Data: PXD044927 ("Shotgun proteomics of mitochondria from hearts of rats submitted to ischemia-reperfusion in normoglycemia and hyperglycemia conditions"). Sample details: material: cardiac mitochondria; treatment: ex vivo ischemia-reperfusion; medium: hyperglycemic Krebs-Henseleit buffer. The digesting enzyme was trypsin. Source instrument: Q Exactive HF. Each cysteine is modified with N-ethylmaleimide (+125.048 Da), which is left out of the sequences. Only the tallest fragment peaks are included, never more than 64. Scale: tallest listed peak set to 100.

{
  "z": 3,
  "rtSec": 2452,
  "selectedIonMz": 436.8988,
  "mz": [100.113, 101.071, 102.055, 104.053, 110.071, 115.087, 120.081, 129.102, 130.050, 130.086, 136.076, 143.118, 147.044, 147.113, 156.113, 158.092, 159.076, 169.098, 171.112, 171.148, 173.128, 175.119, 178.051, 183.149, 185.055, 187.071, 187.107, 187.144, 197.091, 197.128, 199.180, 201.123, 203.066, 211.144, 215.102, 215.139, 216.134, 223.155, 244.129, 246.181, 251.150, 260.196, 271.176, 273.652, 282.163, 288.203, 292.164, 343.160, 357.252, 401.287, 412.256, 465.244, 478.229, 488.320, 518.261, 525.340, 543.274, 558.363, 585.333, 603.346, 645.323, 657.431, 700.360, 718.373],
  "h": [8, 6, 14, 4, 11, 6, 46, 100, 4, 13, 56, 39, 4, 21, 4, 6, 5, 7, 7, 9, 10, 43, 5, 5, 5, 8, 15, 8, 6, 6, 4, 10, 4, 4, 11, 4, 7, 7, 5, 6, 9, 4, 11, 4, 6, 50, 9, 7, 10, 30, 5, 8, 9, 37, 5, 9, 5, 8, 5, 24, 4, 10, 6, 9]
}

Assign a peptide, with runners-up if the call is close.
YKGELDDSLLR 0.99

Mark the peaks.
102.055 -> immonium E, 136.076 -> immonium Y, 158.092 -> y1-NH3+, 175.119 -> y1+, 271.176 -> y2-NH3+, 288.203 -> y2+, 292.164 -> b2+, 401.287 -> y3+, 478.229 -> b4+, 488.320 -> y4+, 585.333 -> y5-H2O+, 603.346 -> y5+, 700.360 -> y6-H2O+, 718.373 -> y6+

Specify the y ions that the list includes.
y1, y2, y3, y4, y5 and y6.

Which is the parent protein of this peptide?
Myomesin-1 (Myom1, A0A8I6GBP8), residues 376 to 386.

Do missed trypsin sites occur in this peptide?
The peptide has 1, after K2.